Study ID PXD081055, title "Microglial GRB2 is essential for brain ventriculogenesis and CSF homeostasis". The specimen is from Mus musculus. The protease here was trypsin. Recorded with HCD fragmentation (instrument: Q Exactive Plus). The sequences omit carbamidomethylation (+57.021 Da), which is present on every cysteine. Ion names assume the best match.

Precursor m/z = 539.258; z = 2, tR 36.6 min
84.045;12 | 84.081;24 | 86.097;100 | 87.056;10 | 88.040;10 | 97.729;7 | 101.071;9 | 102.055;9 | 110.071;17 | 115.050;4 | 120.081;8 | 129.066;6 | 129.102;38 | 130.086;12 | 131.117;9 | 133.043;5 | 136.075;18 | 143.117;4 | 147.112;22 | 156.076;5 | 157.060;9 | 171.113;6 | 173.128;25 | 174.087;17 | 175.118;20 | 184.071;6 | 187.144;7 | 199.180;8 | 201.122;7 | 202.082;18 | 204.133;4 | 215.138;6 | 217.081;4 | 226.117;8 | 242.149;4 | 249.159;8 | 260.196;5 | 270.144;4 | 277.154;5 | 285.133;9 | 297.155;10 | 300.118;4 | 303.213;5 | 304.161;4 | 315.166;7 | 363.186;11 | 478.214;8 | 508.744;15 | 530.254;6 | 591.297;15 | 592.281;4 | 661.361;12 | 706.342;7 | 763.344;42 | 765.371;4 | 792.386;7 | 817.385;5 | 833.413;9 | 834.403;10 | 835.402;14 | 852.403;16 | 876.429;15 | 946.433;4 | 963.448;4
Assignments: E-H2O immonium (84.045), K-NH3 immonium (84.081), L/I immonium (86.097), a1+ (87.056), D immonium (88.040), E immonium (102.055), y1-H2O+ (129.102), y1-NH3+ (130.086), internal IG-CO (143.117), y1+ (147.112), internal IG (171.113), internal SI-CO (173.128), a2+ (174.087), b2-H2O+ (184.071), internal SI (201.122), b2+ (202.082), internal SE (217.081), b3-H2O+ (297.155), b3+ (315.166), y3+ (363.186), y4+ (478.214), p-H2O++ (530.254), y5+ (591.297), y7+ (763.344), y8+ (876.429), y9-NH3+ (946.433)
Leading candidate: NSIGDIDSEK
Probability: 99%
PTMs: none; Share of listed intensity explained: 59%; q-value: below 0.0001; Observed mass: 1076.501 Da